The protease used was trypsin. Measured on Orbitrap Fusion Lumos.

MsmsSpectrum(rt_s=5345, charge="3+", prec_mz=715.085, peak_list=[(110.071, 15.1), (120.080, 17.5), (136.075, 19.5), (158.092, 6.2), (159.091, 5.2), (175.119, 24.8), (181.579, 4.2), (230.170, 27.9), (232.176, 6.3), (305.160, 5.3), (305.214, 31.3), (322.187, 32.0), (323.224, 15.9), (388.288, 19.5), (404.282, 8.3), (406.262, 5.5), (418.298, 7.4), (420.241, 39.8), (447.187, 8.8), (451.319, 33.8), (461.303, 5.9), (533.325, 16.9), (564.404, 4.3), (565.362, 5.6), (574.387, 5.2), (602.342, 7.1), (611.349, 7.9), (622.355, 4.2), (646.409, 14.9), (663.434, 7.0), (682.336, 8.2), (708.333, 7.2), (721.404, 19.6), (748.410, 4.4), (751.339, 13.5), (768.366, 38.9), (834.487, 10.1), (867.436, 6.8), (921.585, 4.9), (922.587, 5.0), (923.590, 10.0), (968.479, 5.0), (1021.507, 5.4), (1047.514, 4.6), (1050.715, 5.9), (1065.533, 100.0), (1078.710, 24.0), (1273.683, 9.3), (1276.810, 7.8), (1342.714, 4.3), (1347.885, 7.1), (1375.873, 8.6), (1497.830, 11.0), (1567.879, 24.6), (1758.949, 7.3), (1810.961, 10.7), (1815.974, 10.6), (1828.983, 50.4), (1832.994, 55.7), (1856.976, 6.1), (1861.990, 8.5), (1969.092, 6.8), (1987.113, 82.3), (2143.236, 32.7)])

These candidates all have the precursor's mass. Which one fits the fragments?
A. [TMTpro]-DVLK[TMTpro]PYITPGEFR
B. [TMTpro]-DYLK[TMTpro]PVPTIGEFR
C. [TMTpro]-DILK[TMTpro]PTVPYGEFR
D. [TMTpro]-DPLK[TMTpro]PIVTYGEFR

[TMTpro]-DILK[TMTpro]PTVPYGEFR, labeled C.

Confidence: 99%
Fragment assignments: 175.119 (y1); 322.187 (y2); 768.366 (y6); 867.436 (y7); 968.479 (y8); 1065.533 (y9); 1497.830 (y10); 420.241 (b1); 533.325 (b2); 646.409 (b3); 1078.710 (b4); 1276.810 (b6); 1375.873 (b7); 158.092 (y1-NH3); 305.160 (y2-NH3); 751.339 (y6-NH3); 1050.715 (a4); 1347.885 (a7); 2143.236 (prec); 447.187 (int PYGE); 120.080 (imm F); 136.075 (imm Y); 305.214 (whole tag)